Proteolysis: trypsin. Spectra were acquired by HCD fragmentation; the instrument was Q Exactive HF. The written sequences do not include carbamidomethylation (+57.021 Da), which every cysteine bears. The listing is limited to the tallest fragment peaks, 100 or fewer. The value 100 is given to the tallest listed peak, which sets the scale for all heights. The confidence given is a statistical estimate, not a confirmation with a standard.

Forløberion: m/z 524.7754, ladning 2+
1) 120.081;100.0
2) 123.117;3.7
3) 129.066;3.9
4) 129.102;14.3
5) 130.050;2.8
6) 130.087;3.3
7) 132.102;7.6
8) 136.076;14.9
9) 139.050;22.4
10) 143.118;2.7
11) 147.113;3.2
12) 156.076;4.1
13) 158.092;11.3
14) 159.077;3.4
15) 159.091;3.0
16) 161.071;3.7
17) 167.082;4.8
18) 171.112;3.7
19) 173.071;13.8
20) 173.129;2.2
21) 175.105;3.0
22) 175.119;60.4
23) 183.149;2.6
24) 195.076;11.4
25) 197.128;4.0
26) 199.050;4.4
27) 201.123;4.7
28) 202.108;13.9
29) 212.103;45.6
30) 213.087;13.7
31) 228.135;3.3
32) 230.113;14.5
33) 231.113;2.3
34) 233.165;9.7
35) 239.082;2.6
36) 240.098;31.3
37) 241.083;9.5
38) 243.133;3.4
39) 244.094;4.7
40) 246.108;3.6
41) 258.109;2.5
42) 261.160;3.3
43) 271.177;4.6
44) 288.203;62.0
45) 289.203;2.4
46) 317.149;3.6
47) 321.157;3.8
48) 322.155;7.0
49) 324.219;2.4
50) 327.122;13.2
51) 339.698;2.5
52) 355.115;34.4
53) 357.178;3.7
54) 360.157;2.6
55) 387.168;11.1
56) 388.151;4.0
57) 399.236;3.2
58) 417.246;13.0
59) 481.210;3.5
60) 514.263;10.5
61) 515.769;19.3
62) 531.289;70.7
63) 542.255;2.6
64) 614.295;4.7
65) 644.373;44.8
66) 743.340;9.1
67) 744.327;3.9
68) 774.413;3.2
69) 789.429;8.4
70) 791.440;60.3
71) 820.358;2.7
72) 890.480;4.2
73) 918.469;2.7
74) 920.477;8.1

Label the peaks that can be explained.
{"175.119": "y1 +R", "288.203": "y2 +I", "417.246": "y3 +E", "531.289": "y4 +N", "644.373": "y5 +L", "791.440": "y6 +F", "920.477": "y7 +E", "258.109": "b2 +QE", "158.092": "y1-NH3", "271.177": "y2-NH3", "399.236": "y3-H2O", "514.263": "y4-NH3", "774.413": "y6-NH3", "240.098": "b2-H2O", "241.083": "b2-NH3", "387.168": "b3-H2O", "388.151": "b3-NH3", "614.295": "b5-H2O", "743.340": "b6-H2O", "230.113": "a2", "515.769": "p-H2O^2", "228.135": "internal LN", "233.165": "internal FL-CO", "243.133": "internal EI", "244.094": "internal NE", "261.160": "internal FL", "357.178": "internal LNE", "120.081": "imm. F"}

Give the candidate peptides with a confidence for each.
  QEFLNEIR: very strong

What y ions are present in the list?
y1, y2, y3, y4, y5, y6 and y7.